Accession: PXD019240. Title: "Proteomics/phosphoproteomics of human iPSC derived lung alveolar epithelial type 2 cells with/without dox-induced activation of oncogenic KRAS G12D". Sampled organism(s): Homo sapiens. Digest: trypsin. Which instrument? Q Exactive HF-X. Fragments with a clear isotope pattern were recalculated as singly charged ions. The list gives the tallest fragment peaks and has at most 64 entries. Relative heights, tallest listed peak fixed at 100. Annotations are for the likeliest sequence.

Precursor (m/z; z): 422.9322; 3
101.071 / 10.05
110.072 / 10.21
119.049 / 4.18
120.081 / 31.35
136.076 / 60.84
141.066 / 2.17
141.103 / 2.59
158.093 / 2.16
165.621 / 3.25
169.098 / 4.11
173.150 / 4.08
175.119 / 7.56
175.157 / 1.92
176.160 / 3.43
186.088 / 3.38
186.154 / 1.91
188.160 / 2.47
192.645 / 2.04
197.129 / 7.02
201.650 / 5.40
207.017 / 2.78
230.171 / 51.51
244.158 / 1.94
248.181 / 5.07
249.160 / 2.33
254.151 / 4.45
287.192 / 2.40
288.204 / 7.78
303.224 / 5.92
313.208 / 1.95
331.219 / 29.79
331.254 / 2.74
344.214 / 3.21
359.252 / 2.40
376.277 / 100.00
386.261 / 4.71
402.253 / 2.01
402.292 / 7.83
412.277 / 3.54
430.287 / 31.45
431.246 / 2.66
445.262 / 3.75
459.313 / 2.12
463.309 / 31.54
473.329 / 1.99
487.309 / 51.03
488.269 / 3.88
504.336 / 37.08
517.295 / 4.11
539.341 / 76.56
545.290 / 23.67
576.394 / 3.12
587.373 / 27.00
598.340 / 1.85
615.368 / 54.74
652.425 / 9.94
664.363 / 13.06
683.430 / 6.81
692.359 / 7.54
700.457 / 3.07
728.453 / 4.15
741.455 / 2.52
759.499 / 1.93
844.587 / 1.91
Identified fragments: 376.28 (y1 +K(tmt)), 539.34 (y2 +Y), 652.43 (y3 +L), 331.22 (b1 +(tmt)-T), 430.29 (b2 +V), 487.31 (b3 +G), 615.37 (b4 +Q), 728.45 (b5 +L), 359.25 (y1-NH3), 412.28 (b2-H2O), 598.34 (b4-NH3), 303.22 (a1), 402.29 (a2), 459.31 (a3), 587.37 (a4), 700.46 (a5), 158.09 (int. GQ-CO), 186.09 (int. GQ), 101.07 (immonium Q), 136.08 (immonium Y), 230.17 (tag ion)
Sequences that fit:
#1 (tmt)-TVGQLYK(tmt) - confident, 99%
PTMs: a TMT 6/10/11-plex tag on the N-terminus and a TMT 6/10/11-plex tag on K7 | Calculated mass: 1265.7749 Da | Error: -0.1 ppm | Bonds covered: 6 of 6 | Observed mass: 1265.775 Da | Order taken from the database: none